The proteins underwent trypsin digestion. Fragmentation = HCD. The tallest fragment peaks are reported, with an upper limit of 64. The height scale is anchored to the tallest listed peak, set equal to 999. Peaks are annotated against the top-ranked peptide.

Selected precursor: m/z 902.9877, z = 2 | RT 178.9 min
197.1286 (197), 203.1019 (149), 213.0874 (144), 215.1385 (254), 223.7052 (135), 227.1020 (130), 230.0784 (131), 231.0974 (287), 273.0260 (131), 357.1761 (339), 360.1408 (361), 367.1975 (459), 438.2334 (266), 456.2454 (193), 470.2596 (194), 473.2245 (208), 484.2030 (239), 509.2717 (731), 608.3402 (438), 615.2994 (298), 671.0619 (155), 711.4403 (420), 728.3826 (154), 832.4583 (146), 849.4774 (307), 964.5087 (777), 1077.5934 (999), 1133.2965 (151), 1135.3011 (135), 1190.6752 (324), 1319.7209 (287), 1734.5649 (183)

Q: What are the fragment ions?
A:
y3 +GYK: 367.1975
y4 +A: 438.2334
y5 +A: 509.2717
y6 +V: 608.3402
y8 +QI: 849.4774
y9 +D: 964.5087
y10 +I: 1077.5934
y11 +I: 1190.6752
y12 +E: 1319.7209
b6: 615.2994
b7 +I: 728.3826
y8-NH3: 832.4583
internal IT-H2O: 197.1286
internal TE-CO: 203.1019
internal TE-H2O: 213.0874
internal IT: 215.1385
internal TE: 231.0974
internal IDQ: 357.1761
internal TEE: 360.1408
internal DQIV: 456.2454
internal IIDQ: 470.2596
internal ITEE: 473.2245

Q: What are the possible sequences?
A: AAITEEIIDQIVAAGYK, probability 0.99

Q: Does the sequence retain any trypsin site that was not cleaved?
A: Missed cleavages: none.